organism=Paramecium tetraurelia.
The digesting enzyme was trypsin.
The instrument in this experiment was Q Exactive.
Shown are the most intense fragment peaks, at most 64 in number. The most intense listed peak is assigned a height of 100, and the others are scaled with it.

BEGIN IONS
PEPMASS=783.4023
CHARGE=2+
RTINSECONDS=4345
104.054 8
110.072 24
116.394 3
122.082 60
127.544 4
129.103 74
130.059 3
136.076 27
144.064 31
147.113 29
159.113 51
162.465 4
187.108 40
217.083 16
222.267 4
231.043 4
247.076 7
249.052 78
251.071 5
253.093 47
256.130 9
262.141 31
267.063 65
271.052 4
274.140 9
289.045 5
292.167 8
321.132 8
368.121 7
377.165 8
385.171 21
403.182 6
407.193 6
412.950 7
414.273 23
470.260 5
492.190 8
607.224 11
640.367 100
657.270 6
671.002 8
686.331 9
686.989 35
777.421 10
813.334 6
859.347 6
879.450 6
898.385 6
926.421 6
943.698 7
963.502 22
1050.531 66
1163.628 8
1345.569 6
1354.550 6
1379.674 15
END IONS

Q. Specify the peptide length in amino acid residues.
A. It contains 14 residues.

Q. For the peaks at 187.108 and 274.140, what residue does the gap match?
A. The observed gap, 87.032, agrees with the residue mass of serine (S), 87.032.

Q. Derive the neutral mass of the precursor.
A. 1564.790 Da, the result of (m/z minus 1.00728) times 2.

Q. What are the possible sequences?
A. SVSEISWHPEGPIK (very strong)

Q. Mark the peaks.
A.
147.11  y1
414.27  y4
640.37  y6
777.42  y7
963.50  y8
1050.53  y9
1163.63  y10
1379.67  y12
187.11  b2
274.14  b3
403.18  b4
926.42  b8
129.10  y1-H2O
256.13  b3-H2O
385.17  b4-H2O
159.11  a2
217.08  internal SE
110.07  immonium H